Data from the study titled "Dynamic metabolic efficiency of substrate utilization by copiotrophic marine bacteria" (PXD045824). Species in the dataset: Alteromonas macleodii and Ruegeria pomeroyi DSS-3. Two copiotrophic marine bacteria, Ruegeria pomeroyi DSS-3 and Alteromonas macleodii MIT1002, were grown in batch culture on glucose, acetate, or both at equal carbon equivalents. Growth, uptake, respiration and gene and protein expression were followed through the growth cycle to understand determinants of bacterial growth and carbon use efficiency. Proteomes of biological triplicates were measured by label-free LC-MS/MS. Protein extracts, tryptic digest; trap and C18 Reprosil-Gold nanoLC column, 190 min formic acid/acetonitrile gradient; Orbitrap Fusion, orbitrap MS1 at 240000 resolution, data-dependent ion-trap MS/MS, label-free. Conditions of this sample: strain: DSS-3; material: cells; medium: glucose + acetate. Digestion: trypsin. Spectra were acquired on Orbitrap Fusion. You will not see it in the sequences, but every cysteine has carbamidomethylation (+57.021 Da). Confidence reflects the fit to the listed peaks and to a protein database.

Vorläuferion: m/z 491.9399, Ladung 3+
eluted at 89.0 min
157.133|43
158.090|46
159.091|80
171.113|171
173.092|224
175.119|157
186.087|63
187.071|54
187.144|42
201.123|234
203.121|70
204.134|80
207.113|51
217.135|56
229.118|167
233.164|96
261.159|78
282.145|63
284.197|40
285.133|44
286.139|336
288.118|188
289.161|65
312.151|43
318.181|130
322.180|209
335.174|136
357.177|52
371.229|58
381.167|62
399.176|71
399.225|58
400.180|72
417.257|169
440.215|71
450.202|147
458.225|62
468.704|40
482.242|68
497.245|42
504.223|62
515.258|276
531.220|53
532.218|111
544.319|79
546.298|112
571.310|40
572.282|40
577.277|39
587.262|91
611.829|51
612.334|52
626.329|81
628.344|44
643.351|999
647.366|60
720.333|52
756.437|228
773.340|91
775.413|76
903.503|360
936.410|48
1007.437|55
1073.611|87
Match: TADLGIFLPENRK
Conf.: confident, 99%
Alternatives: nothing close
Modifications: none
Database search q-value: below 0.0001
Protein: Transketolase (tkt, Q5LSA3)
Protein positions: 392-404
Taxon: Ruegeria pomeroyi
Neutral mass: 1472.798 Da
Annotation: 173.092 b2; 284.197 int LGI; 286.139 int DLG; 288.118 b3; 318.181 int GIF; 322.180 y5 2+; 357.177 int ADLG; 399.225 int DLGI; 417.257 y3; 440.215 b5-H2O; 458.225 b5; 497.245 int PENR; 546.298 y4; 571.310 b6; 626.329 y5-NH3; 643.351 y5; 756.437 y6; 903.503 y7; 1073.611 y9